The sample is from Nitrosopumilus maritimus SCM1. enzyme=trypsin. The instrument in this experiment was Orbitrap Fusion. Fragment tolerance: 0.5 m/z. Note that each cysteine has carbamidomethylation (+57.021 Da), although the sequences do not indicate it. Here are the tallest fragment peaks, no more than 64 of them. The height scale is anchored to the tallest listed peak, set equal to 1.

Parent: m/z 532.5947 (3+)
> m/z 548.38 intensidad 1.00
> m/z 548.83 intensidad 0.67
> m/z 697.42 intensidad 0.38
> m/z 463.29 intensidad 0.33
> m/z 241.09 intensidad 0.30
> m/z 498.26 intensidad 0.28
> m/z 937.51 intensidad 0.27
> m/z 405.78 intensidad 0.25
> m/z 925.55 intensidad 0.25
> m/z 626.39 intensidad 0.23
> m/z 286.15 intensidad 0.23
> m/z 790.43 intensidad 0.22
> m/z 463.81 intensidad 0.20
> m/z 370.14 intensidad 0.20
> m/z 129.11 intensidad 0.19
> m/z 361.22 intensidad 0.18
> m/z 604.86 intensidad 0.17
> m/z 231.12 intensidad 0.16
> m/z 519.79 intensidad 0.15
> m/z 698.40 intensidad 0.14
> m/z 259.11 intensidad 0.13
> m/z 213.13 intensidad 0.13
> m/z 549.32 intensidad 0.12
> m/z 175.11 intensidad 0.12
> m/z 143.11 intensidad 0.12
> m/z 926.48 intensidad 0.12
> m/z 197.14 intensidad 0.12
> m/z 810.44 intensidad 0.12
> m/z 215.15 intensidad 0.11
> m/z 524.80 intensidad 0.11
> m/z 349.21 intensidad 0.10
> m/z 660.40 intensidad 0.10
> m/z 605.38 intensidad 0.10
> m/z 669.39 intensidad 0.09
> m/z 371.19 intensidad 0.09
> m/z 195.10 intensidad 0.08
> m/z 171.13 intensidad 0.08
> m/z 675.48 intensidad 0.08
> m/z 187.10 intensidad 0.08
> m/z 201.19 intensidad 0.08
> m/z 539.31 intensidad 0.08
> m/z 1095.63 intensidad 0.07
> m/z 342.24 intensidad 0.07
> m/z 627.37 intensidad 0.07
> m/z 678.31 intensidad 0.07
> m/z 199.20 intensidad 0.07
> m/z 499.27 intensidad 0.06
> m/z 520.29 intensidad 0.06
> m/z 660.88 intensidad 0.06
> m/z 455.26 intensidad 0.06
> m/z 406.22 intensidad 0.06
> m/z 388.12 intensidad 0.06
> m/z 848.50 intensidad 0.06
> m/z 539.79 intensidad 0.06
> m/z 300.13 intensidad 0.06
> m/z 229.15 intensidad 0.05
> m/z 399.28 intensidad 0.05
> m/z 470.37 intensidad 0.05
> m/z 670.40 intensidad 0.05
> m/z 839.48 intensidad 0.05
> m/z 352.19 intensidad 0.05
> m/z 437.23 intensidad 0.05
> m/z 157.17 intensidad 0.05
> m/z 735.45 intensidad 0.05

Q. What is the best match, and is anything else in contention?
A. EEEIGLDLAQHGER
Estimated confidence: 0.99
Also possible: none in contention

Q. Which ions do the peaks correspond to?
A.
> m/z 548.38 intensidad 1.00 y10^2+
> m/z 548.83 intensidad 0.67 ?
> m/z 697.42 intensidad 0.38 y6
> m/z 463.29 intensidad 0.33 y8^2+
> m/z 241.09 intensidad 0.30 b2-H2O
> m/z 498.26 intensidad 0.28 y4
> m/z 937.51 intensidad 0.27 ?
> m/z 405.78 intensidad 0.25 y7^2+
> m/z 925.55 intensidad 0.25 y8
> m/z 626.39 intensidad 0.23 y5
> m/z 286.15 intensidad 0.23 y2-H2O
> m/z 790.43 intensidad 0.22 ?
> m/z 463.81 intensidad 0.20 ?
> m/z 370.14 intensidad 0.20 b3-H2O
> m/z 129.11 intensidad 0.19 ?
> m/z 361.22 intensidad 0.18 y3
> m/z 604.86 intensidad 0.17 y11^2+
> m/z 231.12 intensidad 0.16 a2
> m/z 519.79 intensidad 0.15 y9^2+
> m/z 698.40 intensidad 0.14 y6 isotope
> m/z 259.11 intensidad 0.13 b2
> m/z 213.13 intensidad 0.13 ?
> m/z 549.32 intensidad 0.12 ?
> m/z 175.11 intensidad 0.12 y1
> m/z 143.11 intensidad 0.12 ?
> m/z 926.48 intensidad 0.12 y8 isotope
> m/z 197.14 intensidad 0.12 ?
> m/z 810.44 intensidad 0.12 y7
> m/z 215.15 intensidad 0.11 ?
> m/z 524.80 intensidad 0.11 ?
> m/z 349.21 intensidad 0.10 y6^2+
> m/z 660.40 intensidad 0.10 y12-H2O^2+
> m/z 605.38 intensidad 0.10 ?
> m/z 669.39 intensidad 0.09 y12^2+
> m/z 371.19 intensidad 0.09 ?
> m/z 195.10 intensidad 0.08 ?
> m/z 171.13 intensidad 0.08 ?
> m/z 675.48 intensidad 0.08 ?
> m/z 187.10 intensidad 0.08 ?
> m/z 201.19 intensidad 0.08 ?
> m/z 539.31 intensidad 0.08 y10-H2O^2+
> m/z 1095.63 intensidad 0.07 y10
> m/z 342.24 intensidad 0.07 ?
> m/z 627.37 intensidad 0.07 y5 isotope
> m/z 678.31 intensidad 0.07 ?
> m/z 199.20 intensidad 0.07 ?
> m/z 499.27 intensidad 0.06 y4 isotope
> m/z 520.29 intensidad 0.06 ?
> m/z 660.88 intensidad 0.06 ?
> m/z 455.26 intensidad 0.06 ?
> m/z 406.22 intensidad 0.06 ?
> m/z 388.12 intensidad 0.06 b3
> m/z 848.50 intensidad 0.06 ?
> m/z 539.79 intensidad 0.06 ?
> m/z 300.13 intensidad 0.06 ?
> m/z 229.15 intensidad 0.05 ?
> m/z 399.28 intensidad 0.05 ?
> m/z 470.37 intensidad 0.05 ?
> m/z 670.40 intensidad 0.05 ?
> m/z 839.48 intensidad 0.05 ?
> m/z 352.19 intensidad 0.05 ?
> m/z 437.23 intensidad 0.05 ?
> m/z 157.17 intensidad 0.05 y1-H2O
> m/z 735.45 intensidad 0.05 ?

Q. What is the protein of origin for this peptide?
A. Ammonium transporter (Nmar_1698, A9A2R7), residues 503 to 516.

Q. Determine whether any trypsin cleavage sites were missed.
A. Count: 0.

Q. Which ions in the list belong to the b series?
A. b2 and b3.

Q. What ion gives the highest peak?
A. m/z 548.38 is identified as y10^2+, representing the last 10 residues (GLDLAQHGER), charge 2+.